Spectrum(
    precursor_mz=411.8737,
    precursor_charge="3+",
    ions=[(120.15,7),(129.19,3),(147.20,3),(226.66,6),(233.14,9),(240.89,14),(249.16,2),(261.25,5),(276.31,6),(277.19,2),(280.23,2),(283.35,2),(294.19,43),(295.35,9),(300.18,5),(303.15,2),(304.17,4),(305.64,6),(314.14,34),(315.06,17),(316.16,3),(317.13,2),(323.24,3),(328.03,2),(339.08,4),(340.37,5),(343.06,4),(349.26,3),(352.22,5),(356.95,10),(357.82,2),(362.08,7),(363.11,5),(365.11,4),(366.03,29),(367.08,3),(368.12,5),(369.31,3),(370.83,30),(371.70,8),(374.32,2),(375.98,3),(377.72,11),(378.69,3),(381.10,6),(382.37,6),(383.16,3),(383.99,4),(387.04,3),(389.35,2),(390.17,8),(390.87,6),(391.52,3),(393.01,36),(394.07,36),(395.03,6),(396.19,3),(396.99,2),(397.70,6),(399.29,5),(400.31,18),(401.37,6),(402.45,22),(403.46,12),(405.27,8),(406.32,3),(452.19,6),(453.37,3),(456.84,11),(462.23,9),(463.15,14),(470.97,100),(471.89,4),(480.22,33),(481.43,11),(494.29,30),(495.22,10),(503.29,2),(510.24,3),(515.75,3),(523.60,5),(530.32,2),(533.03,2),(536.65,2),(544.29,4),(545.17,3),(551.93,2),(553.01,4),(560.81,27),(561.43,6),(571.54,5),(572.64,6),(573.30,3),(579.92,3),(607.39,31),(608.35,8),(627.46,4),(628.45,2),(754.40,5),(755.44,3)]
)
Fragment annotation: F immonium (120.15), y1 (147.20), y2 (294.19), b7-NH3^2 or b7-H2O^2 (462.23), b7^2 (470.97), y8^2 (560.81)
Best hit: LRQT[Phospho]FLTM[Oxidation]K
Confidence: 99%
Chemical formula: C51H89N14O17PS
Calculated mass: 1232.5988 Da
Bonds covered: 3 of 8
Observed mass: 1232.599 Da

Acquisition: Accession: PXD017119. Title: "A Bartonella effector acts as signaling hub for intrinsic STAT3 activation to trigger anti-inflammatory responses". Species of origin: Mus musculus. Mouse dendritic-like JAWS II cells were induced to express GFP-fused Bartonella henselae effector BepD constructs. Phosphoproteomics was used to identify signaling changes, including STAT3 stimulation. Recorded for this sample: strain: JAWS II; extract: TiO2 phosphopeptide enrichment. Analysis was carried out on LTQ Orbitrap Elite. Fragment tolerance: 0.5 m/z.